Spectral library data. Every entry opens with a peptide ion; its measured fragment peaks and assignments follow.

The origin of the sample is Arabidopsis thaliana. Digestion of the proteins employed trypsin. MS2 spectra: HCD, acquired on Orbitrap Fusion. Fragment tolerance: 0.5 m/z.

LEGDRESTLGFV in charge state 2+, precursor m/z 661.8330
201.0   5
205.1   15
215.1   18 = a2
243.2   12 = b2
245.2   7
265.2   35 = y2
266.1   6
322.2   7 = y3
387.5   6
426.8   5
437.1   5
458.3   6
473.2   6
478.4   5
487.2   8
487.8   6
516.0   9
529.5   11
530.4   12
571.2   5 = b5
589.3   7
598.2   5
653.1   6
700.4   6 = b6
788.4   5
806.6   7
816.6   10
824.5   8
870.5   6 = b8-H2O
873.5   9
888.4   15 = b8
889.3   6 = b8 13C
927.5   5
935.6   7
944.5   5
945.4   7
958.6   8
973.5   12 = a9
974.5   10
983.5   5 = b9-H2O
987.3   5
1001.4   27 = b9
1002.4   15 = b9 13C
1030.4   5 = a10
1031.3   8
1040.4   6 = b10-H2O
1049.5   5
1050.6   7
1057.5   16
1058.5   100 = b10
1059.6   54 = b10 13C
1060.7   5
1061.2   6
1061.8   7
1062.6   7
1077.4   12
1078.2   5
1080.5   17 = y10
1081.5   12 = y10 13C
1092.4   7
1177.5   8 = a11
1178.6   5
1205.5   10 = b11
1206.6   11
Posterior probability: 99%

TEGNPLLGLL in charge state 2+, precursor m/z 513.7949
203.1   32 = a2
211.1   38
213.1   26 = b2-H2O
231.0   41 = b2
237.1   25
239.1   32
244.1   40
245.2   63 = y2
253.1   26
283.1   23
284.1   28
285.2   22
287.0   33
288.2   25 = b3
292.7   65
302.2   20 = y3
306.6   50
324.4   32
327.3   23
328.2   34
363.2   34
367.1   20
368.2   30
374.3   34
381.3   38
382.2   36
383.3   24
384.2   34 = b4-H2O
391.5   21
393.1   19
397.1   27
400.3   19
402.2   80 = b4
415.4   39 = y4
442.5   26
443.4   27
450.1   23
470.2   20
482.2   25 = b5-NH3
483.1   24
486.3   20
494.4   19
496.3   45
497.1   21
498.2   20
499.2   46 = b5
540.3   27
555.3   22
577.4   23
595.3   37
611.4   25
612.3   93 = b6
613.1   22 = b6 13C
625.3   23 = y6
652.3   21
708.4   25 = b7-NH3
725.4   32 = b7
747.4   29
764.4   77 = b8-H2O
765.3   84
766.2   22
782.4   100 = b8
783.3   74
840.4   22
Posterior probability: 99%

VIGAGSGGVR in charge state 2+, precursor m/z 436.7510
201.0   2
203.1   3
209.0   2
213.2   11 = b2
214.1   2
219.1   7
223.1   2
225.0   3
226.0   3
227.1   2
229.0   2
236.2   2
247.1   3
254.1   3
255.1   3
265.2   3
270.1   3 = b3
271.1   2
272.1   2
303.2   3
313.3   2
328.0   2
329.4   3
331.2   2 = y3
338.4   2
345.1   3
388.1   4 = y4
404.4   3
416.4   2
440.3   9
441.4   2
468.2   2
471.3   11
472.2   3
475.2   5 = y5
508.2   2
513.3   2
515.2   2 = y6-NH3
532.2   12 = y6
533.4   5
536.4   2
545.6   5
590.3   4
600.3   2
603.3   5 = y7
625.4   2
626.3   6
627.3   3
630.3   2
642.4   2 = y8-H2O
643.3   5 = y8-NH3
645.3   2
655.3   2
656.3   2
658.2   2
659.8   3
660.3   100 = y8
661.4   55 = y8 13C
662.9   2
673.4   9
701.4   5
702.3   2
773.5   7 = y9
774.4   7
Posterior probability: 99%

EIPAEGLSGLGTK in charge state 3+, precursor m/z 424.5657
201.0   31
215.1   58 = a2
216.0   10
219.1   13
229.1   13
230.1   10
244.2   9
248.1   15 = y2
252.1   12
258.1   14
263.1   8
268.1   11
269.1   15
270.1   9
285.1   10
287.2   8 = y3-H2O
294.2   8
297.2   7
298.2   25
305.2   33 = y3
322.2   7 = b3-H2O
338.3   9 = y7²⁺
355.2   36
356.1   9
365.2   7
388.2   8
389.3   10
400.3   7 = y4-H2O
403.1   9
415.4   10
418.2   24 = y4
435.2   18
436.3   10
440.3   9
475.3   33 = y5
476.3   11 = y5 13C
484.2   12 = b10²⁺
506.3   11
515.5   9 = y11²⁺
516.3   22
534.4   7
544.4   15
545.3   8
561.4   14
562.3   100 = y6
563.4   70
564.4   22
569.4   9
585.2   13
586.4   9
587.3   10
597.3   8 = b6
619.4   17
620.4   9
631.3   38
648.4   15
649.4   20
662.4   8
702.4   20
732.4   14 = y8
843.5   8 = y9-H2O
861.4   13 = y9
932.5   10 = y10
933.5   11
Posterior probability: 99%

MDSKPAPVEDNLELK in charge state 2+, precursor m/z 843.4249
216.1   45
217.1   3
247.0   10 = b2
260.1   11 = y2
313.1   5
331.1   7
334.1   11 = b3
341.1   4
366.1   2
371.2   2 = y3-H2O
426.3   4
441.2   4
444.2   8 = b4-H2O
462.1   5 = b4
494.3   3
502.3   2 = y4
528.7   6
559.2   3 = b5
584.1   2
592.7   3
609.3   2
612.1   2 = b6-H2O
612.8   10 = y11²⁺
616.4   10 = y5
617.6   2
630.2   5 = b6
635.4   2
651.3   2
668.5   2
676.8   9 = y12²⁺
677.5   3
706.3   2
711.3   2
720.6   15 = y13²⁺
721.4   2
722.4   2
723.3   4
731.4   4 = y6
778.3   3
797.4   3
826.4   2 = b8
834.8   5
836.4   3
845.6   2
860.4   7 = y7
861.2   2 = y7 13C
910.3   3
939.4   2
965.3   7
966.3   2
1050.5   2
1056.6   38 = y9
1057.5   15 = y9 13C
1058.1   2
1070.5   4 = b10
1078.6   4
1127.6   11 = y10
1128.5   6 = y10 13C
1207.6   5 = y11-NH3
1224.2   5
1224.7   100 = y11
1225.7   53 = y11 13C
1227.1   4
1227.7   4
Posterior probability: 99%